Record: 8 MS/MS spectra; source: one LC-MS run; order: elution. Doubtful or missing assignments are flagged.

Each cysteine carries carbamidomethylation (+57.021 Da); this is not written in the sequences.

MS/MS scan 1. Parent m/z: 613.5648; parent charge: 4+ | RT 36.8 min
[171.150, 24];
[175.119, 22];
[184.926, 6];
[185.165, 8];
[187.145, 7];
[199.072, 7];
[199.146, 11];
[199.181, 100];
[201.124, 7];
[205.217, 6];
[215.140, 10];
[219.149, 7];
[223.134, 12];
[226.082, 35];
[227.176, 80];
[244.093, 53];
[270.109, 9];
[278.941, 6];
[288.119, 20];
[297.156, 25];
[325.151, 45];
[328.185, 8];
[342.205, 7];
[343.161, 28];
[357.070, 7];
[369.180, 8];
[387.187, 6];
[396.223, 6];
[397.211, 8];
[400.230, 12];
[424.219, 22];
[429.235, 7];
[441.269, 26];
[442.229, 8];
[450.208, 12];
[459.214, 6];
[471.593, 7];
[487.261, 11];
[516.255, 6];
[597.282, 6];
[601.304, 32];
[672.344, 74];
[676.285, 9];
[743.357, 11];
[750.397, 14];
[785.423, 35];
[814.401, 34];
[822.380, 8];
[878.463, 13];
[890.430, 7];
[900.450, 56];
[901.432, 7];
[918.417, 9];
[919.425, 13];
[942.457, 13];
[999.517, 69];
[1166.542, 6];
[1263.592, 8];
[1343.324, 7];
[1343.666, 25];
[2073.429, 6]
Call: ENVVVADTLVFPSHQAGAGVM(+15.99)HR isolated at M+1
P(correct): 90%
Next best: none close
Chemical formula: C106H168N32O33S | Theoretical neutral mass: 2449.2172 Da | Backbone bonds with an ion: 10 of 22 | Observed mass: 2450.230 Da (M+1 peak) | Stretches of unproven order: E1-N2, V5-F11, S13-H14, G17-V20, M21-H22
Peak assignments: y1 +R = 175.119 | y3 +M(+15.99)H = 459.214 | y7 = 743.357 | y8 +A = 814.401 | y9 +Q = 942.457 | y11 +SH = 1166.542 | y12 +P = 1263.592 | b2 +EN = 244.093 | b3 +V = 343.161 | b4 +V = 442.229 | y8-CH4SO = 750.397 | y9-CH4SO = 878.463 | b2-H2O = 226.082 | b3-H2O = 325.151 | b4-H2O = 424.219 | int(ADT-H2O) = 270.109 | int(ADT) = 288.119 | int(VADT) = 387.187 | int(DTLV) = 429.235 | int(PSHQ) = 450.208

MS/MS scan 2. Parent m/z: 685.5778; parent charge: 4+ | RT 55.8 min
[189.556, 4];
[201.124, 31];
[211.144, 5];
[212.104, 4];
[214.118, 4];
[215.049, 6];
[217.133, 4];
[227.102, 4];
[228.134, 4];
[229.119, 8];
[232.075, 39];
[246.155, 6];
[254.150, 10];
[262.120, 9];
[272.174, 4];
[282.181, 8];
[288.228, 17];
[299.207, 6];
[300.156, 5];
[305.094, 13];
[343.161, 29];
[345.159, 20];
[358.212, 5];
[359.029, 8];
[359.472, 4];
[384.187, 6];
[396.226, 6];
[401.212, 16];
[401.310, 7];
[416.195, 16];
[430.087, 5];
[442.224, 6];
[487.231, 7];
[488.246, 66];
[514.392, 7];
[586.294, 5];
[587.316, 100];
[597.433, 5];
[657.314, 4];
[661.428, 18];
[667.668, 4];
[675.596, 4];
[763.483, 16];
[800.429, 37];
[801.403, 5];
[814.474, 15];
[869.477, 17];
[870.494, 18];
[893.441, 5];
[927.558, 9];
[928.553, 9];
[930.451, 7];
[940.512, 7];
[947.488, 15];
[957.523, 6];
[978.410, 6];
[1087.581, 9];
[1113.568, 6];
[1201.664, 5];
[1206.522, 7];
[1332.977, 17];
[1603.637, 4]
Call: ACLAAVEN(+0.98)SDKFEGAEVFNVVSPER
P(correct): 75%
Next best: ACLAAVENSDKFEGAEVFNVVSPER isolated at M+1, 15%
Either deamidation, or the instrument picked a heavier isotope.
Observed mass: 2738.282 Da
Peak assignments under the best match: y3 +PER = 401.212 | y4 +S = 488.246 | y5 +V = 587.316 | y7 +NV = 800.429 | y8 +F = 947.488 | b2 +AC = 232.075 | b3 +L = 345.159 | b4 +A = 416.195 | b5 +A = 487.231 | b6 +V = 586.294 | y3-NH3 = 384.187 | y8-NH3 = 930.451 | int(VE-CO) = 201.124 | int(NV) = 214.118 | int(PE) = 227.102 | int(VE) = 229.119 | int(FN) = 262.120 | int(AVE) = 300.156

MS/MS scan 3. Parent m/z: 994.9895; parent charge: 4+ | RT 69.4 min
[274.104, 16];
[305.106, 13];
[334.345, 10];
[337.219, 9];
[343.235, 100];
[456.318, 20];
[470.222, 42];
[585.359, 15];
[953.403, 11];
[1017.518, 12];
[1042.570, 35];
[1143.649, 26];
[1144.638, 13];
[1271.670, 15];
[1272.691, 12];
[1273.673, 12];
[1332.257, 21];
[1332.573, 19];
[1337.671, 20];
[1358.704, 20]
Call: LLANADIHDFSQAEDSAATQEFELSQTSEIQELPVK isolated at M+2
P(correct): 55%
Next best: none close
Observed mass: 3975.929 Da (M+2 peak)
Peak assignments: y3 +PVK = 343.235 | y4 +L = 456.318 | y5 +E = 585.359 | y9 = 1042.570 | y11 +QT = 1271.670 | y12 +S = 1358.704 | int(DSA) = 274.104

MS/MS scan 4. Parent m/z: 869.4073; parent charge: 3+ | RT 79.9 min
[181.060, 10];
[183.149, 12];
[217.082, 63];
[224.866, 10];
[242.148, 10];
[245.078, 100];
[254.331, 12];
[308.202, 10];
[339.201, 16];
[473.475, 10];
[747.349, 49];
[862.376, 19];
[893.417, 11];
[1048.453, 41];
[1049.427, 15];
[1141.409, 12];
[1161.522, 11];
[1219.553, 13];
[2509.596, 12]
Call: DELPPIQVDENHGLWDFFYDR isolated at M+1
P(correct): 85%
Next best: DELPPIQVDEN(+0.98)HGLWDFFYDR, 5%
Either deamidation, or the instrument picked a heavier isotope.
Chemical formula: C120H165N29O37 | Theoretical neutral mass: 2604.1921 Da | Backbone bonds with an ion: 4 of 20 | Observed mass: 2605.200 Da (M+1 peak) | Stretches of unproven order: D1-E2, L3-L14, F17-R21
Peak assignments under the best match: y5 = 747.349 | y6 +D = 862.376 | y7 +W = 1048.453 | b2 +DE = 245.078 | a2 = 217.082 | int(PIQ) = 339.201

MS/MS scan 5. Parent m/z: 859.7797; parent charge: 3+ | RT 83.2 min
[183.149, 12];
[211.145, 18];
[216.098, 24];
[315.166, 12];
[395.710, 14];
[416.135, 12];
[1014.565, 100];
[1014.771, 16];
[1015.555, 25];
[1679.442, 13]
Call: TNVASIYFM(+15.99)TSAFLPLLQASTER isolated at M+1
P(correct): 60%
Next best: none close
Observed mass: 2576.317 Da (M+1 peak)
Peak assignments: y9 = 1014.565 | b2 +TN = 216.098 | b3 +V = 315.166 | int(LP-CO) = 183.149 | int(LP) = 211.145

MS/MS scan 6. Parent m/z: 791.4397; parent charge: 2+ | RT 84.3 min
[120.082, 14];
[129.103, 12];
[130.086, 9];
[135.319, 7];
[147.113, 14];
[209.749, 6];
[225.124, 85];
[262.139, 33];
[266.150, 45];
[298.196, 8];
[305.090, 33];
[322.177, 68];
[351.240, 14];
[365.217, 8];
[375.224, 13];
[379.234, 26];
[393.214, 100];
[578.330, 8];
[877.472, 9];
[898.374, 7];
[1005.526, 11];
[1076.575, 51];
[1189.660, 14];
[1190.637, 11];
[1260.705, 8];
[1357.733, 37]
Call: (+27.99)-VPPAIAQFQQVLDK
P(correct): 85%
Next best: none close
Chemical formula: C73H116N18O21 | Theoretical neutral mass: 1580.8562 Da | Mass error: +5.4 ppm | Backbone bonds with an ion: 9 of 13 | Observed mass: 1580.865 Da | Stretches of unproven order: V1-P2, F8-V11
Peak assignments: y1 +K = 147.113 | y2 +D = 262.139 | y3 +L = 375.224 | y7 = 877.472 | y8 +Q = 1005.526 | y9 +A = 1076.575 | y10 +I = 1189.660 | y11 +A = 1260.705 | y12 +P = 1357.733 | b2 +(+27.99)-VP = 225.124 | b3 +P = 322.177 | b4 +A = 393.214 | y1-H2O = 129.103 | y1-NH3 = 130.086 | b11-NH3 = 1190.637 | a4 = 365.217 | int(PPA) = 266.150 | int(PPAI) = 379.234 | int(PPAIAQ) = 578.330 | F immonium = 120.082

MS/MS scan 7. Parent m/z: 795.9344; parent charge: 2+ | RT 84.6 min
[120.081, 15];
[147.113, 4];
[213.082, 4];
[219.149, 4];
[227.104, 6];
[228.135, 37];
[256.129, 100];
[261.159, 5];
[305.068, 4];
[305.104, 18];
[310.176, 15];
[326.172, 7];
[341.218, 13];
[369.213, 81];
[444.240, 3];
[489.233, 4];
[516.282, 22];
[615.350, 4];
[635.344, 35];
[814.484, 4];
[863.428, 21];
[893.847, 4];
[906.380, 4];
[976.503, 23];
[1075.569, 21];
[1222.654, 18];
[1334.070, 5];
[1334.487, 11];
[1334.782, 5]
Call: (+27.99)-NILFVINNPEVYK
P(correct): 85%
Next best: none close
Chemical formula: C75H115N17O21 | Theoretical neutral mass: 1589.8453 Da | Mass error: +5.6 ppm | Backbone bonds with an ion: 8 of 12 | Observed mass: 1589.854 Da | Stretches of unproven order: N1-I2, P9-V11
Peak assignments: y1 +K = 147.113 | y2 +Y = 310.176 | y5 +PEV = 635.344 | y7 +NN = 863.428 | y8 +I = 976.503 | y9 +V = 1075.569 | y10 +F = 1222.654 | b2 +(+27.99)-NI = 256.129 | b3 +L = 369.213 | b4 +F = 516.282 | b5 +V = 615.350 | a2 = 228.135 | a3 = 341.218 | int(PE) = 227.104 | int(LF) = 261.159 | int(PEV) = 326.172 | int(PEVY) = 489.233 | F immonium = 120.081

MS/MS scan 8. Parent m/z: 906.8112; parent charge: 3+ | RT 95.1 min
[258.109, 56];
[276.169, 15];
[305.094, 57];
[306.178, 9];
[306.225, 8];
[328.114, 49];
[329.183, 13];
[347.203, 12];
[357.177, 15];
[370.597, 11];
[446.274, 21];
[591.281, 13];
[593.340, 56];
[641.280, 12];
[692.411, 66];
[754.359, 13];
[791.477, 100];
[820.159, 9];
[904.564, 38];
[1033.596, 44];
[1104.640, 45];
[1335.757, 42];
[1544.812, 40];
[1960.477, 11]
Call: ADAVYAGVDPLTPDDIAEIVVFVATR isolated at M+1
P(correct): 99%
Next best: none close
Chemical formula: C123H193N29O40 | Theoretical neutral mass: 2716.3960 Da | Backbone bonds with an ion: 13 of 25 | Observed mass: 2717.412 Da (M+1 peak) | Stretches of unproven order: A1-A3, Y5-A6, G7-T12, P13-I16, T25-R26
Peak assignments: y2 +TR = 276.169 | y3 +A = 347.203 | y4 +V = 446.274 | y5 +F = 593.340 | y6 +V = 692.411 | y7 +V = 791.477 | y8 +I = 904.564 | y9 +E = 1033.596 | y10 +A = 1104.640 | y14 = 1544.812 | b3 +ADA = 258.109 | b4 +V = 357.177 | b6 +YA = 591.281 | a4 = 329.183 | int(PDD) = 328.114 | int(PDDIAE) = 641.280

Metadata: The sample was taken from Sordaria macrospora. Sample conditions: genotype: wild type; medium: SWG medium. Proteins were digested with trypsin. Fragmentation by HCD; spectra measured on Q Exactive HF.